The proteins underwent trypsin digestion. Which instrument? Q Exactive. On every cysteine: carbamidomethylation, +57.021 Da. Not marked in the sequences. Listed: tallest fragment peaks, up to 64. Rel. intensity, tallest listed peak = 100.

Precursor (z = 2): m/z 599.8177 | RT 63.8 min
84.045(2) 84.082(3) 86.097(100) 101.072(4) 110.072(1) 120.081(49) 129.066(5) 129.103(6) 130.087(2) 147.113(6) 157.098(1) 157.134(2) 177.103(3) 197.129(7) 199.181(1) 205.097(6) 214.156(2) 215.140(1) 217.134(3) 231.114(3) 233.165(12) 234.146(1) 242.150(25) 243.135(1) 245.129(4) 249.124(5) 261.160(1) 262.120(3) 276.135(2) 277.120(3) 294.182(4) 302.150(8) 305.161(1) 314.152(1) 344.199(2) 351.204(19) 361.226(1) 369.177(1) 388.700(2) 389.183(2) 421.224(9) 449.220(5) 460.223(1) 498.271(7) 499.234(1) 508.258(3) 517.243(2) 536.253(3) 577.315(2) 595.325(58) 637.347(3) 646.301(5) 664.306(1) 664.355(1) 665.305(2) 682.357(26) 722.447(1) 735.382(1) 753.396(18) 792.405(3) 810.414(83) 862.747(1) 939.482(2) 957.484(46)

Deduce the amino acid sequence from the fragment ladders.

The precursor ion at m/z 599.8177 carries charge 2+, so its neutral mass is 1197.621 Da.

For the y series, read from the C-terminus and start from water plus a proton (19.018):
y1 147.113: +128.095 = K
y2 294.182: +147.069 = F
y3 351.204: +57.022 = G
y4 498.271: +147.067 = F
y5 595.325: +97.054 = P
y6 682.357: +87.032 = S
y7 753.396: +71.039 = A
y8 810.414: +57.018 = G
y9 957.484: +147.070 = F
Spacing between the final y ion and MH+: 241.14 = a gap, perhaps L/I + Q

Stepping through the b ions from the N-terminus, beginning from a proton (1.007):
b(n) 129.066: +128.059 = a gap, perhaps Q, or A + G
b(n) 242.150: +113.084 = L/I

The steps fix [128.059]LFGASPFGFK, where a mass stands for residues that they leave open. Mass does not tell L from I, so L stands for either.

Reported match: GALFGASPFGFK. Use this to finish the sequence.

Gap 128.059 -> GA (128.059)
Its calculated mass is 1197.618 Da, and the precursor gives 1197.621.

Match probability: 99%
Identified fragments: {"imm(K-NH3)": 84.08, "imm(L/I)": 86.10, "a(2)": 101.07, "imm(F)": 120.08, "b(2)": 129.07, "y(1)-H2O": 129.10, "y(1)-NH3": 130.09, "y(1)": 147.11, "int. FG-CO": 177.10, "int. FG": 205.10, "a(3)": 214.16, "int. PF-CO": 217.13, "int. LF-CO": 233.17, "b(3)": 242.15, "int. PF": 245.13, "int. LF": 261.16, "int. FGA": 276.14, "y(2)": 294.18, "int. PFG": 302.15, "y(3)": 351.20, "int. SPFG": 389.18, "int. PFGF": 449.22, "y(4)": 498.27, "y(5)": 595.33, "y(6)": 682.36, "y(7)-H2O": 735.38, "y(7)": 753.40, "y(8)-H2O": 792.41, "y(8)": 810.41, "y(9)-H2O": 939.48, "y(9)": 957.48}